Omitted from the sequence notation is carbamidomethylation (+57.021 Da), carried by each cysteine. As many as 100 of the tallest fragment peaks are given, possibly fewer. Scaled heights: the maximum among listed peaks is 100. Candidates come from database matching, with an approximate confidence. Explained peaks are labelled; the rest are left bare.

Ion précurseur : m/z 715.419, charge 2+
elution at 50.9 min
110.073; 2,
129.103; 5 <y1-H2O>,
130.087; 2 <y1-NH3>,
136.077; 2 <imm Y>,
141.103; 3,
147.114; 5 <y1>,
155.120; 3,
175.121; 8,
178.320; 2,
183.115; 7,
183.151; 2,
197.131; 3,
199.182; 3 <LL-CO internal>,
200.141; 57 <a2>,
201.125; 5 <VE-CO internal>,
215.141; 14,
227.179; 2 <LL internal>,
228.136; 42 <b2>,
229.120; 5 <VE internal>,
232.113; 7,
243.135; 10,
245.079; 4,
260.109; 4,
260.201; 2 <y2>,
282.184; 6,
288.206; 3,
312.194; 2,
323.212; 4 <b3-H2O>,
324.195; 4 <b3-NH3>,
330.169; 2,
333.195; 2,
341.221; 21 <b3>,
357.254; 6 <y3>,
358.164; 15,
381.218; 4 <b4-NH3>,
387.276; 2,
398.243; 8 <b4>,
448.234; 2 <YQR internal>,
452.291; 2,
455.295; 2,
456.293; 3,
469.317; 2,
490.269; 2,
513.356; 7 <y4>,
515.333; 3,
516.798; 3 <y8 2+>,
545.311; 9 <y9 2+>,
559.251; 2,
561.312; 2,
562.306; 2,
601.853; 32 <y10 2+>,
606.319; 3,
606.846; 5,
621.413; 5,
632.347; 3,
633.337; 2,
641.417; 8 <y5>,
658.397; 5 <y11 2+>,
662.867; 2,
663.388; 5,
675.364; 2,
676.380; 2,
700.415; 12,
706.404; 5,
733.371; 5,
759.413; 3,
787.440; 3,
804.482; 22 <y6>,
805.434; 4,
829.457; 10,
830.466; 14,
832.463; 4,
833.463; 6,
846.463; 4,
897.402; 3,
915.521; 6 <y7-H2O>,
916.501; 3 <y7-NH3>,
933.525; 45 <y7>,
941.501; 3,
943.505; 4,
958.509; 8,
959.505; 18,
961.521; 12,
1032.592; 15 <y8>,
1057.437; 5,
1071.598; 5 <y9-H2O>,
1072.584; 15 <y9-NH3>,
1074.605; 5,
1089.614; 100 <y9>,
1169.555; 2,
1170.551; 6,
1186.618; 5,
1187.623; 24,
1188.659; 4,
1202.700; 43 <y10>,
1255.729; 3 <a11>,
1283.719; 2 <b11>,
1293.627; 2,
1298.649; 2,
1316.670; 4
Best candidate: NLLGVEYQRPIK (confident)
Explained intensity: 60%
Cleavages seen: 11 of 11
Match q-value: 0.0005
Observed mass: 1428.823 Da
Likely co-fragmented peptide: IEDLEEGQQVIR [z=2] - 175.121 = y1, 243.135 = b2, 288.206 = y2, 358.164 = b3, 387.276 = y3, 515.333 = y4, 700.415 = y6, 829.457 = y7, 958.509 = y8, 1186.618 = y10

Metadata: The protein sample was treated with trypsin for digestion. For these measurements the instrument was Orbitrap Fusion Lumos and fragmentation was done by HCD.